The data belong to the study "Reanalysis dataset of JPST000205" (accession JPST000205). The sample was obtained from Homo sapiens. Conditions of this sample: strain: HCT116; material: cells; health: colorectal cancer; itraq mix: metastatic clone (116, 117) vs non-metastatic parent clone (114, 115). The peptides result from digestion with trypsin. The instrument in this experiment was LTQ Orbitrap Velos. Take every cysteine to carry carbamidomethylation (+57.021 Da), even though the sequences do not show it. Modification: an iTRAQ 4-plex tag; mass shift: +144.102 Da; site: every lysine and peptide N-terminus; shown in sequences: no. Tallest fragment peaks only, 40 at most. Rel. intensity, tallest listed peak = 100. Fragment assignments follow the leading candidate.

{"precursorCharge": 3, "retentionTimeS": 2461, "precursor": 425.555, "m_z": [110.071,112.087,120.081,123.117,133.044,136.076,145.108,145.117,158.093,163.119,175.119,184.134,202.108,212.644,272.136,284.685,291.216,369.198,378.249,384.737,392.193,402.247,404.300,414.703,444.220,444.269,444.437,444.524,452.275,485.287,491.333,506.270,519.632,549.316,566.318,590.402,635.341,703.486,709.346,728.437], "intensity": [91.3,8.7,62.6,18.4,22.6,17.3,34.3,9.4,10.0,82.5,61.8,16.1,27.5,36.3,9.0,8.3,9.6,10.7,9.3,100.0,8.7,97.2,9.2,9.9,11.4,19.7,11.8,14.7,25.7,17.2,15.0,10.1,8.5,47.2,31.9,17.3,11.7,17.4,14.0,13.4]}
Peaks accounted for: 110.07 H immonium, 112.09 R-NH3 immonium, 120.08 F immonium, 133.04 C(cam) immonium, 145.11 tag ion, 158.09 y1-NH3, 175.12 y1, 272.14 y2-NH3, 402.25 y3, 452.28 b3, 549.32 y4, 566.32 b4, 709.35 y5
Best hit: HGINCFINR (confidence 0.99)
Molecular formula: C52[13C]3H87N18[15N]O14S | Theoretical neutral mass: 1273.6472 Da | Cleavages seen: 5 of 8 | Observed mass: 1273.643 Da